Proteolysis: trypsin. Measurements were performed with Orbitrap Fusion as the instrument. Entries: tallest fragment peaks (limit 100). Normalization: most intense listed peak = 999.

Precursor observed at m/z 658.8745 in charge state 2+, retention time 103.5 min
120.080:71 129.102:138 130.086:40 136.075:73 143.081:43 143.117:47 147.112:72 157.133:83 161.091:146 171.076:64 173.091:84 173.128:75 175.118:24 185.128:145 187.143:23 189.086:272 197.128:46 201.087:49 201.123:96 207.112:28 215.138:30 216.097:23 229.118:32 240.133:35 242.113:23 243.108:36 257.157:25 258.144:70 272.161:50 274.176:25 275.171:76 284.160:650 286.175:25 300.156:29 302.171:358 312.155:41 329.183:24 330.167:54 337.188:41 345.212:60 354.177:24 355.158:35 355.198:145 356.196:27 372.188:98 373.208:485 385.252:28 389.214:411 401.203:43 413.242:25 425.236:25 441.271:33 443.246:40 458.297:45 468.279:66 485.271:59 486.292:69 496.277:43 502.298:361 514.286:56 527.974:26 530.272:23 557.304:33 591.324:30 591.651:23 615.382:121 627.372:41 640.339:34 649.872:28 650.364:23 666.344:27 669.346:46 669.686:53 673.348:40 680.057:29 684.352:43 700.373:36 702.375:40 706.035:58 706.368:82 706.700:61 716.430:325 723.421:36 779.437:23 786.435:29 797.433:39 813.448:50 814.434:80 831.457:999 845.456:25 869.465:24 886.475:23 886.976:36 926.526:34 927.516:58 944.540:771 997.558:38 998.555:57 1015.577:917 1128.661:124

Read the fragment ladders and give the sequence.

Precursor m/z 658.8745, charge 2+, neutral mass 1315.734 Da.

y ladder from the C-terminus, baseline water + proton = 19.018:
y1 147.112: +128.094 = K
y2 275.171: +128.059 = Q
y3 389.214: +114.043 = N
y4 502.298: +113.084 = L/I
y5 615.382: +113.084 = L/I
y6 716.430: +101.048 = T
y7 831.457: +115.027 = D
y8 944.540: +113.083 = L/I
y9 1015.577: +71.037 = A
y10 1128.661: +113.084 = L/I
Step from the last y ion to MH+: 188.08 = possibly G + M, or S + T (order not shown)

The b ladder begins at 1.007 (a proton) and is read from the N-terminus:
b2 189.086: +188.079 = possibly G + M, or S + T (order not shown)
b3 302.171: +113.085 = L/I
b4 373.208: +71.037 = A
b5 486.292: +113.084 = L/I

These singly charged ions give only part of the sequence: {188.079}LALDTLLNQK. L stands for leucine or isoleucine, which have the same mass.

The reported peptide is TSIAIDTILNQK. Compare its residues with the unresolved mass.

- TS: calculated 188.080, observed 188.079
Total: 1315.735 Da calculated, 1315.734 Da from the precursor.

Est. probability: 99%
What each peak is:
m/z 129.102: y1-H2O
m/z 130.086: y1-NH3
m/z 147.112: y1
m/z 157.133: int. IA-CO
m/z 161.091: a2
m/z 171.076: b2-H2O
m/z 173.128: int. SI-CO
m/z 185.128: int. IA
m/z 187.143: int. TI-CO
m/z 189.086: b2
m/z 197.128: int. TI-H2O
m/z 201.123: int. SI
m/z 215.138: int. TI
m/z 229.118: int. ID
m/z 243.108: int. NQ
m/z 258.144: y2-NH3
m/z 272.161: int. SIA
m/z 274.176: a3
m/z 275.171: y2
m/z 284.160: b3-H2O
m/z 300.156: int. AID
m/z 302.171: b3
m/z 312.155: int. IDT-H2O
m/z 330.167: int. IDT
m/z 345.212: a4
m/z 355.198: b4-H2O
m/z 372.188: y3-NH3
m/z 373.208: b4
m/z 389.214: y3
m/z 401.203: int. AIDT
m/z 413.242: int. IAID
m/z 458.297: a5
m/z 468.279: b5-H2O
m/z 485.271: y4-NH3
m/z 486.292: b5
m/z 502.298: y4
m/z 615.382: y5
m/z 649.872: prec-H2O²⁺
m/z 650.364: prec-NH3²⁺
m/z 684.352: b7-H2O
m/z 716.430: y6
m/z 797.433: b8-H2O
m/z 813.448: y7-H2O
m/z 814.434: y7-NH3
m/z 831.457: y7
m/z 926.526: y8-H2O
m/z 927.516: y8-NH3
m/z 944.540: y8
m/z 997.558: y9-H2O
m/z 998.555: y9-NH3
m/z 1015.577: y9
m/z 1128.661: y10